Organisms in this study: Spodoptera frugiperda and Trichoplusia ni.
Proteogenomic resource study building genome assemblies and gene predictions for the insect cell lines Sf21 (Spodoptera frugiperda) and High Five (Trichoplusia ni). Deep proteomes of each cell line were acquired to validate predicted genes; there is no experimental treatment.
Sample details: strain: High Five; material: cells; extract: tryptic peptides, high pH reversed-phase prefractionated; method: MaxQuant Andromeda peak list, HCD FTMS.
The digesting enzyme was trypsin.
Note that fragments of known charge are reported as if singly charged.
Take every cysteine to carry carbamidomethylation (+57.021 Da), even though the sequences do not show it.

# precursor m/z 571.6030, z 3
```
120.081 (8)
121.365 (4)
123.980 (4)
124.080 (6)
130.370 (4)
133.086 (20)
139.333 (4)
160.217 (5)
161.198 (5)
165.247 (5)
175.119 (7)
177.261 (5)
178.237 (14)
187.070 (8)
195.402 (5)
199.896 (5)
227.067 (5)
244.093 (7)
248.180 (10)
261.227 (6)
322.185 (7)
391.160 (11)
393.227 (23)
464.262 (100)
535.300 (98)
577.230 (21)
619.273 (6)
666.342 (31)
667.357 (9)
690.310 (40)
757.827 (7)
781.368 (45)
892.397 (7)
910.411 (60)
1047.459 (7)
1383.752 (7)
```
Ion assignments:
ion	m/z
y4	464.262
y5	535.300
y8	910.411
y7	781.368
b6	690.310
y6	666.342
y3	393.227
b5	577.230
FDQ internal	391.160
immonium F	120.081
b2	187.070
y1	175.119
y8-H2O	892.397
y2	322.185
b9	1047.459
DQ internal	244.093
Peptide call: ADFDQLLEDMAAAFR (confidence 0.99)
Elemental formula: C75H113N19O25S
Share of listed intensity explained: 78%
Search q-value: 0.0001
Precursor neutral mass: 1711.787 Da
Residues the ladder does not order: A1-D2, F3-Q5